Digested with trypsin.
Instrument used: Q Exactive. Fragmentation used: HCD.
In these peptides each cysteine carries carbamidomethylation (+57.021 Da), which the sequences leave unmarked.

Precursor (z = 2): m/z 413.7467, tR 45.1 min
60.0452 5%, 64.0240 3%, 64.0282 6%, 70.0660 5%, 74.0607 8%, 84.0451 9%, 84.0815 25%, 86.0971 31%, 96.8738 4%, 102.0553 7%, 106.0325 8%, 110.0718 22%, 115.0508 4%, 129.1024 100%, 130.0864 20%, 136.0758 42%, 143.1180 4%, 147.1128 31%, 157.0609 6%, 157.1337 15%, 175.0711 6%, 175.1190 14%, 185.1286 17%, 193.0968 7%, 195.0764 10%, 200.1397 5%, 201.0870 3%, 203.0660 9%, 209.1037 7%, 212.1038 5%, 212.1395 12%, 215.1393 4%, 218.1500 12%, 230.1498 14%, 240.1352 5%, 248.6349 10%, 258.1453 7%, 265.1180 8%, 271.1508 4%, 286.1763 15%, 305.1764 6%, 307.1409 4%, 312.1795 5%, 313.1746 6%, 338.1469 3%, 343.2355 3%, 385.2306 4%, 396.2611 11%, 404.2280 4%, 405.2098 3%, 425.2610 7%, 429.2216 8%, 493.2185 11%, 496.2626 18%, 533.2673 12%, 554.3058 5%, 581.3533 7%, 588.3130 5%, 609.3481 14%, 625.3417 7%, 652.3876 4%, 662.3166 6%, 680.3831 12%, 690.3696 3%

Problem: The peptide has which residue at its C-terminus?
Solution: Lysine (K)

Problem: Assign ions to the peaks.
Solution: immonium P at 70.0660, immonium Q-NH3 at 84.0451, immonium K-NH3 at 84.0815, immonium L/I at 86.0971, y1-H2O at 129.1024, y1-NH3 at 130.0864, y1 at 147.1128, y2-H2O at 200.1397, y2 at 218.1500, y4++ at 230.1498, b4++ at 248.6349, b2 at 271.1508, b5++ at 305.1764, b4 at 496.2626, a5 at 581.3533, b5 at 609.3481, a6 at 652.3876, b6 at 680.3831

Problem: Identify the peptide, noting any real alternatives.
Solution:
  RNPQLAK, highly likely

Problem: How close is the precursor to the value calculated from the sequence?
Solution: Expected m/z 413.7483; deviation -3.9 ppm.

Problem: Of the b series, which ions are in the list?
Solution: b2, b4, b5 and b6.

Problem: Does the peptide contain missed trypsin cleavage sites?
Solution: The peptide has 1, after R1.